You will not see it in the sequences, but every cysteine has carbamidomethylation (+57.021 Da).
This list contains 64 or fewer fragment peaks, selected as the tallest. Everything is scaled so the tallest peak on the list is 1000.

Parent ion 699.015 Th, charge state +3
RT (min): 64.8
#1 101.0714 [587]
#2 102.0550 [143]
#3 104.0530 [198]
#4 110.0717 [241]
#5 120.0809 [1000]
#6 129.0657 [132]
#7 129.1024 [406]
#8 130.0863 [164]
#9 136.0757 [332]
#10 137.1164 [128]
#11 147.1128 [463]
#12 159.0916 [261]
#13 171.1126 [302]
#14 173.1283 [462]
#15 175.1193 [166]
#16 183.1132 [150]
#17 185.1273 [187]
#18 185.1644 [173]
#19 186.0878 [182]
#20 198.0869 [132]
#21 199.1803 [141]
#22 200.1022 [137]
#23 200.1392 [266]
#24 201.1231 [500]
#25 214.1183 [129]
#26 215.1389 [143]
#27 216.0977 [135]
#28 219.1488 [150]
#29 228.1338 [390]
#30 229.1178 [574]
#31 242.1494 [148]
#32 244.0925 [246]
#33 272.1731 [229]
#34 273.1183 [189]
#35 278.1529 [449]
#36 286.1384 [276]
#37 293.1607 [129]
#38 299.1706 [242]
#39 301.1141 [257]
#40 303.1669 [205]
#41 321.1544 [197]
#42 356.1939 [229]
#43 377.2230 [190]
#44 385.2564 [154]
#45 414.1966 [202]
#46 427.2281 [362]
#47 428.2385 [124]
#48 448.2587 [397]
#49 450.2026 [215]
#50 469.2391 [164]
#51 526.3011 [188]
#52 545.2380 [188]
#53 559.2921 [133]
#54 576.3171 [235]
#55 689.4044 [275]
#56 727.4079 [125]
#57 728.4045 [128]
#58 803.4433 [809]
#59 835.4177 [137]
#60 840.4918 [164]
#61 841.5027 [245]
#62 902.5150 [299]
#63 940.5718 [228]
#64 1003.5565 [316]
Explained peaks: 147.11: y1, 278.15: y2, 377.22: y3, 448.26: y4, 576.32: y5, 689.40: y6, 803.44: y7, 902.52: y8, 1003.56: y9, 171.11: b2, 286.14: b3, 414.20: b4, 545.24: b5, 129.10: y1-H2O, 130.09: y1-NH3, 559.29: y5-NH3, 273.12: int. TNG, 299.17: int. QAV, 301.11: int. GDQ, 356.19: int. NLQ, 427.23: int. NLQA, 101.07: Imm-Q, 104.05: Imm-M, 120.08: Imm-F
Top candidate: LGDQMFTNGQTVNLQAVMK
Est. probability: 0.99
Other candidates: nothing close
Monoisotopic mass: 2094.0238 Da
Bonds covered: 13 of 18
Species: Homo sapiens
Neutral mass: 2094.023 Da

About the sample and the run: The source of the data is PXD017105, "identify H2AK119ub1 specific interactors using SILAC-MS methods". The sample analysed here came from Homo sapiens. The sample: strain: HEK293T; material: nuclear extract pull-down; extract: mononucleosome pull-down, in-gel digest; bait: H2AK119ub1 mononucleosome and unmodified H2A mononucleosome mixed. The enzyme used for digestion was trypsin. Peptides were fragmented with HCD and the spectra were recorded on Q Exactive.